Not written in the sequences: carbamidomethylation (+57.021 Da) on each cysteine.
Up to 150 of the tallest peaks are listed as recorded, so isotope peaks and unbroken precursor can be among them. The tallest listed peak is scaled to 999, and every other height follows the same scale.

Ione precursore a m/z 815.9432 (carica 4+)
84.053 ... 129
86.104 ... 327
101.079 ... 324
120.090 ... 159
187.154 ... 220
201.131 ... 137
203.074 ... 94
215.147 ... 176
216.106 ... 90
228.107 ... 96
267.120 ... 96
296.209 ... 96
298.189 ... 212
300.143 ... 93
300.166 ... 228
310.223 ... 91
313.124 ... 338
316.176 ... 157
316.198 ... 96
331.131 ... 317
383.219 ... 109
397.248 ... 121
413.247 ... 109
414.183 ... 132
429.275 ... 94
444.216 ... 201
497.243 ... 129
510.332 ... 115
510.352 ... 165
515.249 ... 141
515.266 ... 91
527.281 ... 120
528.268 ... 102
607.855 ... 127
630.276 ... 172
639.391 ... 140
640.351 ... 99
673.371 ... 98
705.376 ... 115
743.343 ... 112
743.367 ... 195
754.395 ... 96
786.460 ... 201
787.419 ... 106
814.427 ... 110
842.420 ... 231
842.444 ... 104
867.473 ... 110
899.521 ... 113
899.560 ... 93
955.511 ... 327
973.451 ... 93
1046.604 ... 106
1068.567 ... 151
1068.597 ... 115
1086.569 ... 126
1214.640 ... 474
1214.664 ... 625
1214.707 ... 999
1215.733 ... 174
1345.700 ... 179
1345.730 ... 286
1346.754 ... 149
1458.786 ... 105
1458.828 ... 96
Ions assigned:
* 510.332 = y4
* 639.391 = y5 +E
* 786.460 = y6 +F
* 899.521 = y7 +I
* 1046.604 = y8 +F
* 1214.707 = y10 +PA
* 607.855 = y10++
* 1345.730 = y11 +M
* 673.371 = y11++
* 1458.828 = y12 +I
* 331.131 = b3 +DSQ
* 444.216 = b4 +I
* 515.249 = b5 +A
* 630.276 = b6 +D
* 743.367 = b7 +I
* 497.243 = b5-H2O
* 414.183 = int(FEH)
* 429.275 = int(TITI)
Proposed sequence: DSQIADILSTSGTVVTITIMPAFIFEHIIK
Est. probability: 90%
Precursor error: +0.7 ppm | Share of listed intensity explained: 32% | From protein: Syntenin-1 (SDCBP, O00560) | Protein positions: 251-280 | Species: Homo sapiens

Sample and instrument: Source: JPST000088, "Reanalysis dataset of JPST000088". Derived from Homo sapiens. The digesting enzyme was trypsin. Data were collected on TripleTOF 5600.